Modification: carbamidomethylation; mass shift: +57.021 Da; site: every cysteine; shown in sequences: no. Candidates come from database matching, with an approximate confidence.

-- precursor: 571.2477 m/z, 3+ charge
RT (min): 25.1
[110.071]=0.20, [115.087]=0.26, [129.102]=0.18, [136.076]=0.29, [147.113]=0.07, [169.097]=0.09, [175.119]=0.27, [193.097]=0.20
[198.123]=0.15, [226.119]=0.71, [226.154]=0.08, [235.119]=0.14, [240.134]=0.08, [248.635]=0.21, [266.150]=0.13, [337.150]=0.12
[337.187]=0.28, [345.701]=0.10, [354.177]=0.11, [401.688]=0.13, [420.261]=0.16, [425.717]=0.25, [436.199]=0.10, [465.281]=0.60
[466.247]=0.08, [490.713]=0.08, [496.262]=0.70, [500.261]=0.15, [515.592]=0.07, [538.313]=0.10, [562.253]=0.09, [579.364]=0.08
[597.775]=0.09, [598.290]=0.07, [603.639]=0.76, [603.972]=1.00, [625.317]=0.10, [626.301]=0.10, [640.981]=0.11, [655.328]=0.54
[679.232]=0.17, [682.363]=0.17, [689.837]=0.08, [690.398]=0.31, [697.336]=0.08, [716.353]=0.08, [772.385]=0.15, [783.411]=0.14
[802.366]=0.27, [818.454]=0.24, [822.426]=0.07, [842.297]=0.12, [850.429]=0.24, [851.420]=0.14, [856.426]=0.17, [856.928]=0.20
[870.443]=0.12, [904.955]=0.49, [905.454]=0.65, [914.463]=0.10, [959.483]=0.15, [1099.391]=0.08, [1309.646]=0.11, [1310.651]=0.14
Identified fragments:
  175.119 y1
  496.262 y4
  248.635 y4++
  682.363 y6
  783.411 y7
  870.443 y8
  679.232 b5
  842.297 b6
  1099.391 b9-H2O
  110.071 Imm-H
  136.076 Imm-Y
Sequence: HYM[Oxidation]ACYSTSVPHSR, 90%
Modified residues: oxidation on M3
Formula: C72H106N22O23S2
Precursor mass error: -1.7 ppm
Share of listed intensity explained: 18%
Bonds covered: 6 of 13
Looks chimeric with: KPPAAPQQPQPPAPHPPQHPQNQAHR, charge 5, m/z 571.10; its peaks: b2 226.154, b5 465.281, y5 625.317, b7 690.398, b8 818.454, y7 850.429, y11 1309.646

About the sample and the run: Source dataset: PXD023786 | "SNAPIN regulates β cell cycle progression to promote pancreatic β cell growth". The sample under study is from Mus musculus. enzyme=trypsin. The peptide ions were fragmented by HCD; the mass spectrometer was Orbitrap Fusion Lumos.